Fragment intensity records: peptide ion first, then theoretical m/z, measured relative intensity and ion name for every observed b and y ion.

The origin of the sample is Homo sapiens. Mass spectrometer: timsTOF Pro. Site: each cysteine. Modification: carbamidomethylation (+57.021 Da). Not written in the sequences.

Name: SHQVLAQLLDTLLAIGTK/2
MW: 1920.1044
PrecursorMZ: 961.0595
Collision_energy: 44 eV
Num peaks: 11
225.098 86 b2
353.157 70 b3
452.225 100 b4
565.309 53 b5
764.405 58 b7
877.489 41 b8
1044.630 47 y10
1157.714 67 y11
1206.648 71 b11
1319.732 58 b12
1356.810 8 y13

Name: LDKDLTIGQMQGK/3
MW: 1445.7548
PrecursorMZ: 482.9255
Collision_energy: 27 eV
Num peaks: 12
332.193 81 y3
400.232 91 b7 2+
463.233 66 y4
472.240 100 b4
585.324 54 b5
591.292 8 y5
609.829 54 y11 2+
648.313 95 y6
686.372 34 b6
761.397 30 y7
856.477 16 b8
862.445 49 y8

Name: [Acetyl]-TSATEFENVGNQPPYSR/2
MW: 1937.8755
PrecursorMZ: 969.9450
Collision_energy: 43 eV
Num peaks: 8
302.135 70 b3
532.225 70 b5
619.320 100 y5
679.293 63 b6
747.378 44 y6
918.443 37 y8
1021.447 42 b9
1131.554 6 y10

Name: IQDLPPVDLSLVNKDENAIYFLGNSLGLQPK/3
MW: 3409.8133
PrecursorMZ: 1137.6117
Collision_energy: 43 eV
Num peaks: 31
242.150 28 b2
357.177 73 b3
372.224 69 y3
470.261 89 b4
542.330 51 y5
567.314 69 b5
587.335 95 y11 2+
655.414 58 y6
742.446 42 y7
856.489 79 y8
878.462 46 b8
913.510 74 y9
981.513 100 b18 2+
991.546 57 b9
1026.594 78 y10
1038.055 76 b19 2+
1061.052 61 y19 2+
1110.587 56 y20 2+
1119.586 47 b20 2+
1173.663 68 y11
1193.120 23 b21 2+
1249.662 68 b22 2+
1267.187 72 y23 2+
1324.700 89 y24 2+
1335.195 50 b24 2+
1336.726 50 y12
1422.761 83 y26 2+
1463.763 47 b27 2+
1471.287 21 y27 2+
1584.335 41 b29 2+
1585.343 34 y29 2+

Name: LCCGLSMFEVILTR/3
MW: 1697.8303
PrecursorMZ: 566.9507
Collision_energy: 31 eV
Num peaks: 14
276.167 21 y2
389.251 71 y3
434.153 46 b3
439.261 68 y7 2+
491.174 43 b4
502.335 30 y4
601.403 81 y5
604.258 15 b5
691.290 47 b6
730.446 100 y6
822.331 14 b7
877.514 34 y7
969.399 26 b8
1095.587 20 y9

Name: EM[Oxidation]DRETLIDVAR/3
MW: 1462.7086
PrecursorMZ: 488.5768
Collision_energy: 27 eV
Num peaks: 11
345.224 4 y3
460.251 100 y4
536.809 51 y9 2+
573.336 61 y5
594.323 49 y10 2+
667.840 39 y11 2+
677.256 18 b5
686.420 37 y6
778.304 53 b6
787.467 31 y7
891.388 50 b7

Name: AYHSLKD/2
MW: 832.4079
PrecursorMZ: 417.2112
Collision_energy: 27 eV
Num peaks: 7
262.140 53 y2
372.167 48 b3
375.224 58 y3
459.199 58 b4
462.256 64 y4
572.283 47 b5
599.315 100 y5

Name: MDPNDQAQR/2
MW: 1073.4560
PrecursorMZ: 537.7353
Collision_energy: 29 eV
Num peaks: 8
303.178 100 y2
374.215 57 y3
502.273 47 y4
617.300 32 y5
731.343 68 y6
772.293 37 b7
828.396 87 y7
943.423 89 y8

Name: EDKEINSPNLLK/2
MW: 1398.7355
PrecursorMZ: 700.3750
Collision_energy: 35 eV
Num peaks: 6
502.214 37 b4
584.377 48 y5
671.409 47 y6
785.452 100 y7
898.536 26 y8
1027.578 25 y9

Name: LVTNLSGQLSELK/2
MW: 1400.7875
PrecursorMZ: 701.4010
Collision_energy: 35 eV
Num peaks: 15
260.197 52 y2
389.239 71 y3
428.250 34 b4
476.271 34 y4
541.334 50 b5
589.356 17 y5
628.366 32 b6
685.388 35 b7
717.414 8 y6
774.436 55 y7
861.468 100 y8
974.552 29 y9
1088.595 20 y10
1189.642 34 y11
1255.689 4 b12